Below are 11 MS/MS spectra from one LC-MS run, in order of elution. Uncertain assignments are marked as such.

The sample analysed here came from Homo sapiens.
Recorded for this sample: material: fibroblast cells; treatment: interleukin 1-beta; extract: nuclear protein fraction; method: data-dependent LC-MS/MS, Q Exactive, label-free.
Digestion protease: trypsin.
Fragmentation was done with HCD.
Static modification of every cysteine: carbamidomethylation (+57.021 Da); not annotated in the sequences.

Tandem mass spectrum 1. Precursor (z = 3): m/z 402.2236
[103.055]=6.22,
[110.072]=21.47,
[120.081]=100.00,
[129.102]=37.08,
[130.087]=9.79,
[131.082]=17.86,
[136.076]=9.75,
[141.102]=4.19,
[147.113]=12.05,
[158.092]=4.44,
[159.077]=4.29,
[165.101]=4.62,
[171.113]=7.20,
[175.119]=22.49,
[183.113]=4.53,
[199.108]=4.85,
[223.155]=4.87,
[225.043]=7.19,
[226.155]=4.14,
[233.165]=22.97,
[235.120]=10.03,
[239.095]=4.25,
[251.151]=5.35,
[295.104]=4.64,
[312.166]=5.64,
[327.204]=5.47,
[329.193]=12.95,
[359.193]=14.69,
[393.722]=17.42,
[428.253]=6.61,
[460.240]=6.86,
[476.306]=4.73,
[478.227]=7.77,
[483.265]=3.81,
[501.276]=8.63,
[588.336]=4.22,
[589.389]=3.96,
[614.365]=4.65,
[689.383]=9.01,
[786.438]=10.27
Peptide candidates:
#1 FISAPTKTPDK 0.99
Mass error: -0.8 ppm | Share of listed intensity explained: 63% | Protein match: Procollagen galactosyltransferase 1 (COLGALT1, Q8NBJ5)
Marked peaks: imm F = 120.081, y1-H2O = 129.102, y1-NH3 = 130.087, internal SA-CO = 131.082, y1 = 147.113, internal SA = 159.077, internal PT-CO = 171.113, internal PT = 199.108, a2 = 233.165, internal PTK = 327.204, y3 = 359.193, y7++ = 393.722, internal PTKT = 428.253, y4 = 460.240, y5 = 588.336, y6 = 689.383, y7 = 786.438

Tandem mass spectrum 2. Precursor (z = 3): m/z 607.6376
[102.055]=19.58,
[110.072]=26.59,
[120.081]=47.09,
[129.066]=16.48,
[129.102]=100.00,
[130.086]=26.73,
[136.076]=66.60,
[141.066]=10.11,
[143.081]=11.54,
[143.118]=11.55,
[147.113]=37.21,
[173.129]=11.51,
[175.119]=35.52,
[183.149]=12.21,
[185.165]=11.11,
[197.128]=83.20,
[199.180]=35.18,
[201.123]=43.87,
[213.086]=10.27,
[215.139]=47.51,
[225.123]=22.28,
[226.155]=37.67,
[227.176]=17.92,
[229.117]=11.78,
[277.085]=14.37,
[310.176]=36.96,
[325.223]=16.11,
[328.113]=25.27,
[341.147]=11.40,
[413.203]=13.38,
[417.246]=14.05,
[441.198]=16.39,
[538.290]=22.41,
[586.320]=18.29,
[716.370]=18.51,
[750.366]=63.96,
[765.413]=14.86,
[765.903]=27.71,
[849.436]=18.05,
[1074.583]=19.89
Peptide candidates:
#1 ELDIM(ox)EPKVPDDIYK 0.90
Mass error: -0.2 ppm | Share of listed intensity explained: 49% | Protein match: 26S proteasome non-ATPase regulatory subunit 2 (PSMD2, Q13200)
Marked peaks: a1 = 102.055, y1-H2O = 129.102, y1-NH3 = 130.086, imm Y = 136.076, y1 = 147.113, a2 = 215.139, b2-H2O = 225.123, y2 = 310.176, internal PKV = 325.223, internal PDD = 328.113, internal PDDI = 441.198, y4 = 538.290, y6 = 750.366, y7 = 849.436, y9 = 1074.583

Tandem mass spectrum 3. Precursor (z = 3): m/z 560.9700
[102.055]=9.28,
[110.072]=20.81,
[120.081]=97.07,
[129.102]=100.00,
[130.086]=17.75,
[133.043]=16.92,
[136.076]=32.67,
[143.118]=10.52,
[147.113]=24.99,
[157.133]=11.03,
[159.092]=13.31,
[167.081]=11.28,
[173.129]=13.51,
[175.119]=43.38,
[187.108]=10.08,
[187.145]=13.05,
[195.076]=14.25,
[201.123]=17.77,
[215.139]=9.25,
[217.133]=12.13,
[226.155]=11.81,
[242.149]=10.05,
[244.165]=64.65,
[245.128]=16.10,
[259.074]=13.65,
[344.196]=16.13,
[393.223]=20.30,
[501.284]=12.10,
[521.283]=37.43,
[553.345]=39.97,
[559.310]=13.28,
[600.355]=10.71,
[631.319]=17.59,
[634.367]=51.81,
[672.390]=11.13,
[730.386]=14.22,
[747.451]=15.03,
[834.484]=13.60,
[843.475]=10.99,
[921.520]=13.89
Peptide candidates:
#1 KQPFVCSSLLQFAR 0.99
Mass error: +3.8 ppm | Share of listed intensity explained: 38% | Protein match: ATP-dependent RNA helicase SUPV3L1, mitochondrial (SUPV3L1, Q8IYB8)
Marked peaks: b2-H2O++ = 120.081, imm C(cam) = 133.043, y1 = 175.119, internal PFV = 344.196, y3 = 393.223, b4 = 501.284, y4 = 521.283, b5 = 600.355, y5 = 634.367, y6 = 747.451, y7 = 834.484, y8 = 921.520

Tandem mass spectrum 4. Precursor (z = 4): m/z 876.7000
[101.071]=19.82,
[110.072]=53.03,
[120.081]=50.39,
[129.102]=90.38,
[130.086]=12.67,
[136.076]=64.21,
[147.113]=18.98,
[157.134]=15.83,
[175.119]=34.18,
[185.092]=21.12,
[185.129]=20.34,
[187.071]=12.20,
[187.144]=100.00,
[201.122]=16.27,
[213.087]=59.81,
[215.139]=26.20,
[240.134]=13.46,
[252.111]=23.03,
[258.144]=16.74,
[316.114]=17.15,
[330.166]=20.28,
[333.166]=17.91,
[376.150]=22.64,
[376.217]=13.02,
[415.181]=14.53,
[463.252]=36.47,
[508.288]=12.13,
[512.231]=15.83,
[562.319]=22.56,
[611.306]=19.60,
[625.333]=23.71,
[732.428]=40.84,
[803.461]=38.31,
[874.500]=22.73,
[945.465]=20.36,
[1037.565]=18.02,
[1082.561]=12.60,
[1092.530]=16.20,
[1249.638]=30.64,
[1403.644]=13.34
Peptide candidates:
#1 TLDAEVVEKPAKEETVVENATPDYAAGLVSTQK with an M+1 precursor 0.75
#2 TLDAEVVEKPAKEETVVEN(deam)ATPDYAAGLVSTQK 0.15
Protein match: Negative elongation factor A (NELFA, Q9H3P2)
Marked peaks for the leading candidate: imm Q = 101.071, y1-H2O = 129.102, y1-NH3 = 130.086, imm Y = 136.076, y1 = 147.113, internal PD-CO = 185.092, internal DA = 187.071, a2 = 187.144, internal TV = 201.122, internal PD = 213.087, b2 = 215.139, y2-NH3 = 258.144, internal DAE = 316.114, b3 = 330.166, internal PDY = 376.150, y3 = 376.217, internal DAEV = 415.181, y4 = 463.252, b5-H2O = 512.231, y5 = 562.319, b6-H2O = 611.306, y12++ = 625.333, y7 = 732.428, y8 = 803.461, y9 = 874.500, y10 = 1037.565, b10 = 1082.561, y12 = 1249.638

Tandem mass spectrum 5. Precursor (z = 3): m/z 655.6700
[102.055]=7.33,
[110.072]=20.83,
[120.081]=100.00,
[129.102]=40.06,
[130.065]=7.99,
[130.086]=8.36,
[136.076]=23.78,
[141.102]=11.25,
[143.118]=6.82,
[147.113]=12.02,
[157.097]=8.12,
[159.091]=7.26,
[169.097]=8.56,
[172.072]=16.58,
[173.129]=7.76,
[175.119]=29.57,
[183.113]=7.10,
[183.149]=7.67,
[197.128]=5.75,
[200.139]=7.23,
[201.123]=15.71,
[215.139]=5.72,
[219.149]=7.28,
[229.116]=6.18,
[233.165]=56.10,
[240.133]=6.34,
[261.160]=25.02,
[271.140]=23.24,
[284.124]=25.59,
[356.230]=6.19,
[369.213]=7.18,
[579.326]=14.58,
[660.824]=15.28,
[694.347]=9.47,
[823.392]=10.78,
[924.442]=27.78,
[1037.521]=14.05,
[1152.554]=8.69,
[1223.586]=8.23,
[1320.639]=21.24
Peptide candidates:
#1 LFVGN(deam)LPADITEDEFKR 0.98
Mass error: -0.5 ppm | Share of listed intensity explained: 72% | Protein match: Splicing factor, proline- and glutamine-rich (SFPQ, P23246)
Marked peaks: imm E = 102.055, imm F = 120.081, internal VG-CO = 129.102, internal PA-CO = 141.102, internal VG = 157.097, internal PA = 169.097, y1 = 175.119, internal IT-H2O = 197.128, internal N(deam)L-CO = 201.123, internal IT = 215.139, internal N(deam)L = 229.116, a2 = 233.165, b2 = 261.160, internal PAD = 284.124, y4 = 579.326, y11++ = 660.824, y5 = 694.347, y6 = 823.392, y7 = 924.442, y8 = 1037.521, y9 = 1152.554, y10 = 1223.586, y11 = 1320.639

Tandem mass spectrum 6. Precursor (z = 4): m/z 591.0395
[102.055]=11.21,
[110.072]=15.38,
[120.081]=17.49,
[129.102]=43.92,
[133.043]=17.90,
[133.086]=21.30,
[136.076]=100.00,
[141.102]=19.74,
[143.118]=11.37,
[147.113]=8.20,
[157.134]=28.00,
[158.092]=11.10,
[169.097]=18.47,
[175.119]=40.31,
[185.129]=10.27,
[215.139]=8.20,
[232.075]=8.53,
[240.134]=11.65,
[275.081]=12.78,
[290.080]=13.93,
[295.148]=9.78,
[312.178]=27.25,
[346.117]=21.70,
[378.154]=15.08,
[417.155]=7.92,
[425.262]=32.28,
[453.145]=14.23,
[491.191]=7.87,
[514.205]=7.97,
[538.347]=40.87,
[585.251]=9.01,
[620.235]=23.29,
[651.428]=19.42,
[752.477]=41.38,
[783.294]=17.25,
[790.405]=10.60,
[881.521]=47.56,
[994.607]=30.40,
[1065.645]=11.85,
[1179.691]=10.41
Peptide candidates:
#1 DSKCEYPAACNALETLLIHR 0.99
Mass error: +1.5 ppm | Share of listed intensity explained: 84% | Protein match: Delta-1-pyrroline-5-carboxylate synthase (ALDH18A1, P54886)
Marked peaks: imm E = 102.055, imm H = 110.072, imm C(cam) = 133.043, imm Y = 136.076, internal PA-CO = 141.102, internal AL-CO = 157.134, y1-NH3 = 158.092, internal PA = 169.097, y1 = 175.119, internal AL = 185.129, internal TL = 215.139, internal AC = 232.075, internal PAA = 240.134, internal CN = 275.081, internal CE = 290.080, y2-NH3 = 295.148, y2 = 312.178, internal ACN = 346.117, internal AACN = 417.155, y3 = 425.262, internal CEY = 453.145, b4 = 491.191, internal PAACN = 514.205, y4 = 538.347, b5 = 620.235, y5 = 651.428, y6 = 752.477, b6 = 783.294, y7 = 881.521, y8 = 994.607, y9 = 1065.645, y10 = 1179.691

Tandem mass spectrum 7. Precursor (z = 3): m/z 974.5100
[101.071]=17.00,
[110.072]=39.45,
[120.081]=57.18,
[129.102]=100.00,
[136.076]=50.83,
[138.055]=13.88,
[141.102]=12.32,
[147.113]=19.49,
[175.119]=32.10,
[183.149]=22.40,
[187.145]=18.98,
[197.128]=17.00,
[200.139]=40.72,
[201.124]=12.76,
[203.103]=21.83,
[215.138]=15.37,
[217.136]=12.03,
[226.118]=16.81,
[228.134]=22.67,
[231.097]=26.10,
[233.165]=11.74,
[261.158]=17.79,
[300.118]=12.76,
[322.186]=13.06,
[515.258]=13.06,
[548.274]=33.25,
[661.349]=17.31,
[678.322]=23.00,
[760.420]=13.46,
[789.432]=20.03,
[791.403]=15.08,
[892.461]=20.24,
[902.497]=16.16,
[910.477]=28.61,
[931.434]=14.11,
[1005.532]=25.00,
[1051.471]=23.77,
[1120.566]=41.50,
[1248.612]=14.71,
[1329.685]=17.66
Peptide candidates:
#1 KVEQDTETKITISSLQDLTLYNPER 0.90
Mass error: +1.8 ppm | Share of listed intensity explained: 28% | Protein match: Insulin-like growth factor 2 mRNA-binding protein 1 (IGF2BP1, Q9NZI8)
Marked peaks: imm Q = 101.071, imm Y = 136.076, y1 = 175.119, y4 = 515.258, y5 = 678.322, y6 = 791.403, y7 = 892.461, b8 = 931.434, y8 = 1005.532, y9 = 1120.566, y10 = 1248.612

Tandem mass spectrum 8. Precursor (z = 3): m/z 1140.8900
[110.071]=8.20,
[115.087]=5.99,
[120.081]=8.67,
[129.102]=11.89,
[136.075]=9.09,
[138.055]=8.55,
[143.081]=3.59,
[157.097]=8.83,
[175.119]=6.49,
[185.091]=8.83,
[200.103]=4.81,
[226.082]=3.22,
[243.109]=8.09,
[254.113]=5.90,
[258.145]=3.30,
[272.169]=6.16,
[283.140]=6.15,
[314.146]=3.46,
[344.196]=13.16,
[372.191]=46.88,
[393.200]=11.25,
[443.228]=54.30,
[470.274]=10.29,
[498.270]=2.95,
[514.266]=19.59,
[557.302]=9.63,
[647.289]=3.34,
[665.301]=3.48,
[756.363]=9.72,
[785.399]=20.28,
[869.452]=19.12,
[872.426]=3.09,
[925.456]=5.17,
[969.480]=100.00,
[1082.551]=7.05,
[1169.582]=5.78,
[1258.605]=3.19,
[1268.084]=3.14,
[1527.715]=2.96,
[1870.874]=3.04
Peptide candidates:
#1 Q(deam)FIAAQNLGPASGHGTPASSPSSSSLPSPMSPTPR 0.55
#2 QFIAAQN(deam)LGPASGHGTPASSPSSSSLPSPMSPTPR 0.15
#3 QFIAAQ(deam)NLGPASGHGTPASSPSSSSLPSPMSPTPR 0.10
#4 QFIAAQNLGPASGHGTPASSPSSSSLPSPMSPTPR with an M+1 precursor 0.10
Protein match: Palladin (PALLD, Q8WX93)
Marked peaks for the leading candidate: imm H = 110.071, internal AA-CO = 115.087, imm F = 120.081, internal AA = 143.081, internal SP-CO = 157.097, y1 = 175.119, internal SP = 185.091, internal AQ = 200.103, internal QN = 243.109, y2 = 272.169, internal AQN = 314.146, b3-H2O = 372.191, y7++ = 393.200, b4-H2O = 443.228, y4 = 470.274, b5-H2O = 514.266, y5 = 557.302, b7-H2O = 756.363, y7 = 785.399, b8-H2O = 869.452, y8 = 872.426, y9 = 969.480, y10 = 1082.551, y11 = 1169.582, y27-H2O++ = 1258.605

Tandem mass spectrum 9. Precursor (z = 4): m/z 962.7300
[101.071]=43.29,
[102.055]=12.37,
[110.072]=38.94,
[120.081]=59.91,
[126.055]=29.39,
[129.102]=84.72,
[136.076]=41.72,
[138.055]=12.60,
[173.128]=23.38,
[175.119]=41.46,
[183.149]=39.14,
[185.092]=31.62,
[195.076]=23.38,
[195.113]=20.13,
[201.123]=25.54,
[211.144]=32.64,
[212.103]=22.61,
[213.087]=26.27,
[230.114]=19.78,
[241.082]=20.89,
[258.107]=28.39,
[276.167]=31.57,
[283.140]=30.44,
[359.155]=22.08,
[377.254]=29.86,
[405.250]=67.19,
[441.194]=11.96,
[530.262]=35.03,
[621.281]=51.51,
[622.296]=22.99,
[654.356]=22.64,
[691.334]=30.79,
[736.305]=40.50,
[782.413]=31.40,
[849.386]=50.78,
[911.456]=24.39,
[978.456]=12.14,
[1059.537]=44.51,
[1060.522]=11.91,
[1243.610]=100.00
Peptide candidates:
#1 ALDEVTSSQPPPLPPPPPPAQETQEPSPILDSEETR with an M+1 precursor 0.60
Marked peaks: imm Q = 101.071, imm E = 102.055, y1 = 175.119, y2 = 276.167, internal QET = 359.155, internal PPPL = 405.250, y9++ = 530.262, y5 = 621.281, y6 = 736.305, y7 = 849.386, y9 = 1059.537, y11 = 1243.610

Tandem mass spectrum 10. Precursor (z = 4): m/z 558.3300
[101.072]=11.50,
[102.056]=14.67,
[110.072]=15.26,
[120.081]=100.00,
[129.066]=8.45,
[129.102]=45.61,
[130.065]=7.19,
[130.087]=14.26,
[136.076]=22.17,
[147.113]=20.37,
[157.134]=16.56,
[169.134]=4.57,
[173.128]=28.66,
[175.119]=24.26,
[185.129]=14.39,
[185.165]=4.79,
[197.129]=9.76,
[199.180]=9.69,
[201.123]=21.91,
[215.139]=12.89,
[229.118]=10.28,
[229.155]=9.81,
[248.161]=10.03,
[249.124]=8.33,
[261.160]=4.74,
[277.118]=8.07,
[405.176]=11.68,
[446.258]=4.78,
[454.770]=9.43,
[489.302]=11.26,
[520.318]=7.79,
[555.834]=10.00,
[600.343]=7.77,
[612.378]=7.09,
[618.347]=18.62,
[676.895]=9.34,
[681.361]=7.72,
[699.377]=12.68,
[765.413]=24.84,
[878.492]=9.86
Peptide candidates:
#1 RGEKLDKVLALELFEQITK 0.90
Mass error: +7.9 ppm | Share of listed intensity explained: 76% | Protein match: Interferon-induced, double-stranded RNA-activated protein kinase (EIF2AK2, P19525)
Marked peaks: imm Q = 101.072, imm E = 102.056, imm F = 120.081, y1-H2O = 129.102, y1-NH3 = 130.087, y1 = 147.113, internal LA-CO = 157.134, internal LA = 185.129, internal IT-H2O = 197.129, internal LD-CO = 201.123, internal IT = 215.139, internal LD = 229.118, y2 = 248.161, internal FE-CO = 249.124, internal LF = 261.160, internal FE = 277.118, internal FEQ = 405.176, b8-H2O++ = 454.770, y4 = 489.302, b9++ = 520.318, b10++ = 555.834, b11++ = 612.378, y5 = 618.347, b12++ = 676.895, b6-H2O = 681.361, b6 = 699.377, y6 = 765.413, y7 = 878.492

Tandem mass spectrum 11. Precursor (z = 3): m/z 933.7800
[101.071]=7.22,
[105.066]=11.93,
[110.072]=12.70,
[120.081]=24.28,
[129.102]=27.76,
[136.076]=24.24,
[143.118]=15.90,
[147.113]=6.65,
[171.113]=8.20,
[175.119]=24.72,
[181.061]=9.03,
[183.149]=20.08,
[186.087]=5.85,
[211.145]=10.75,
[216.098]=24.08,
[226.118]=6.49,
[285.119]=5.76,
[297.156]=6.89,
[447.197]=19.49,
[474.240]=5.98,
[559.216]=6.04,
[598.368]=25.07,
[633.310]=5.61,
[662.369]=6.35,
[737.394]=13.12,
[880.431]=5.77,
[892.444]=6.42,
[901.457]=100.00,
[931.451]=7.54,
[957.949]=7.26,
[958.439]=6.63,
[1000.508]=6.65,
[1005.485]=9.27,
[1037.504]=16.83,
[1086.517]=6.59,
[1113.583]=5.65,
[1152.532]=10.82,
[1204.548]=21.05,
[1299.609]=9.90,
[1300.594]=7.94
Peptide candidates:
#1 SQSNPILGSPFFSHFDGQDSYAAAVR with an M+1 precursor 0.90
Share of listed intensity explained: 33% | Protein match: Mitogen-activated protein kinase kinase kinase 20 (MAP3K20, Q9NYL2)
Marked peaks: imm Q = 101.071, imm H = 110.072, imm F = 120.081, imm Y = 136.076, y1 = 175.119, b2 = 216.098, b3-H2O = 285.119, y7 = 737.394, y17++ = 957.949, y10 = 1037.504, y20++ = 1086.517, y11 = 1152.532, y12 = 1299.609